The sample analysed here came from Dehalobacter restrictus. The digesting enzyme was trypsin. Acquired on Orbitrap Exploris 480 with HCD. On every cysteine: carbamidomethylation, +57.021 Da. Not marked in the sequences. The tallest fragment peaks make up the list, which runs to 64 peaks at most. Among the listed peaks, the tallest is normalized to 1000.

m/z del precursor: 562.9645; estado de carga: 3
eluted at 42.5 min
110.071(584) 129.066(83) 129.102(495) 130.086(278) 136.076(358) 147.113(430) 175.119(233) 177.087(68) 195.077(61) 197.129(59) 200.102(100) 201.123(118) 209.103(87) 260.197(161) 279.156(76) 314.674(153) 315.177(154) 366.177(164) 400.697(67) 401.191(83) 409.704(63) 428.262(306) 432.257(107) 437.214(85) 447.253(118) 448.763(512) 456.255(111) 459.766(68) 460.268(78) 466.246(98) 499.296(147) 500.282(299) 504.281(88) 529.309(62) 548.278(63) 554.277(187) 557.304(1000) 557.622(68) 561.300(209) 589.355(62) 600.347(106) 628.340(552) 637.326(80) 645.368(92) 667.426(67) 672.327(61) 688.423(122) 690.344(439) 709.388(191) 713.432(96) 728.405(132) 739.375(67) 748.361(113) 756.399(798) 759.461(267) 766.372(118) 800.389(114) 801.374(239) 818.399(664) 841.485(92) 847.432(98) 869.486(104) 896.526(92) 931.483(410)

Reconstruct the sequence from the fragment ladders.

A precursor at m/z 562.9645 with charge 3+ means a neutral mass of 1685.872 Da.

y ladder as read from the C-terminus, with water plus a proton (19.018) as the base:
y1 147.113: +128.095 = K
y3 432.257: +285.144 = a gap consistent with E + R, or V + W
y4 561.300: +129.043 = E
y5 690.344: +129.044 = E
y6 818.399: +128.055 = Q
y7 931.483: +113.084 = L/I
Step from the last y ion to MH+: 755.40 = residues left unassigned

b series | from N-terminus | start H+ (1.007):
b 315.177: +314.170 = a gap consistent with K + W
b 428.262: +113.085 = L/I
b 557.304: +129.042 = E
b 628.340: +71.036 = A
b 756.399: +128.059 = Q
b 869.486: +113.087 = L/I

Result: [gap 314.170]LEAQLQEE[gap 285.144]K, incomplete where a mass is shown. Mass does not tell L from I, so L stands for either.

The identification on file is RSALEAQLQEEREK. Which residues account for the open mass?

RSA weighs 314.170, for the gap of 314.170.
RE weighs 285.144, for the gap of 285.144.
Total: 1685.870 Da calculated, 1685.872 Da from the precursor.

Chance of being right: 99%
Ions assigned:
y1-H2O	129.102
y1-NH3	130.086
y1	147.113
AQ internal	200.102
b5++	279.156
b6++	314.674
b3	315.177
y6-H2O++	400.697
y6-NH3++	401.191
y6++	409.704
b4	428.262
y3	432.257
y7++	466.246
a5	529.309
b5	557.304
y4	561.300
a6	600.347
b6	628.340
y5-H2O	672.327
y5	690.344
a7	728.405
b7-NH3	739.375
b7	756.399
y6-H2O	800.389
y6-NH3	801.374
y6	818.399
a8	841.485
b8	869.486
y7	931.483
Probably co-isolated: VEHAVETVIK [z=2] - y2 260.197, b3 366.177, b4 437.214, y5 589.355, y6 688.423, y7 759.461, b7 766.372, y8 896.526